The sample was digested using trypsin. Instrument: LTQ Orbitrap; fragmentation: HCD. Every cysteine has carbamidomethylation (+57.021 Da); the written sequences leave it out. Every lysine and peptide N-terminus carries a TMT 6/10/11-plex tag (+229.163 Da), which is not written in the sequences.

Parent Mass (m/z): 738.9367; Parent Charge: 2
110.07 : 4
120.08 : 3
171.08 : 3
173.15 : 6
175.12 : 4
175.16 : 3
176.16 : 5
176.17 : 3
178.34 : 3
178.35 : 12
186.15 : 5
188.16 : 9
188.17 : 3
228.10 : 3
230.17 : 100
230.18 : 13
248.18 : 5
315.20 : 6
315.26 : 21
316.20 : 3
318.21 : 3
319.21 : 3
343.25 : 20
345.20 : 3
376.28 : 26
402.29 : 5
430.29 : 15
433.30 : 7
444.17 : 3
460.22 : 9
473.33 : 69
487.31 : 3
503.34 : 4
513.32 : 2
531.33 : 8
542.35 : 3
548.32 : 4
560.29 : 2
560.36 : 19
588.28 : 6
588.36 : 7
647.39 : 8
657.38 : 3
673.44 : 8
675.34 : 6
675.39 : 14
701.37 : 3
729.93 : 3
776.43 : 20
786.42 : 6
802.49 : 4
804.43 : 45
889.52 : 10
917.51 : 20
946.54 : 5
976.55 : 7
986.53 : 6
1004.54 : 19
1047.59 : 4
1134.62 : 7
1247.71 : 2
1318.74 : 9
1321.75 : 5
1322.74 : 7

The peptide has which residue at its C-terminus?
Residue: lysine (K).

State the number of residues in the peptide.
10 residues long.

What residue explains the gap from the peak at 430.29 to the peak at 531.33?
Difference 101.04, in line with threonine (T) (residue mass 101.05).

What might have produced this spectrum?
LSTGSELSPK (almost certain)

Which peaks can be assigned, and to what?
tag ion at 230.17, a1 at 315.26, b1 at 343.25, y1 at 376.28, a2 at 402.29, b2 at 430.29, y2 at 473.33, a3 at 503.34, b3-H2O at 513.32, b3 at 531.33, y3-H2O at 542.35, y3 at 560.36, b4 at 588.36, a5 at 647.39, b5-H2O at 657.38, y4 at 673.44, b5 at 675.39, p-H2O++ at 729.93, b6-H2O at 786.42, y5 at 802.49, b6 at 804.43, y6 at 889.52, b7 at 917.51, y7 at 946.54, a8 at 976.55, b8-H2O at 986.53, b8 at 1004.54, y8 at 1047.59, y9 at 1134.62
Another precursor seems to contribute: DDQLLDDGK, 2+, precursor 738.90. Ions: y2 at 433.30, b2 at 460.22, y3 at 548.32, b3 at 588.28, b4 at 701.37, y5 at 776.43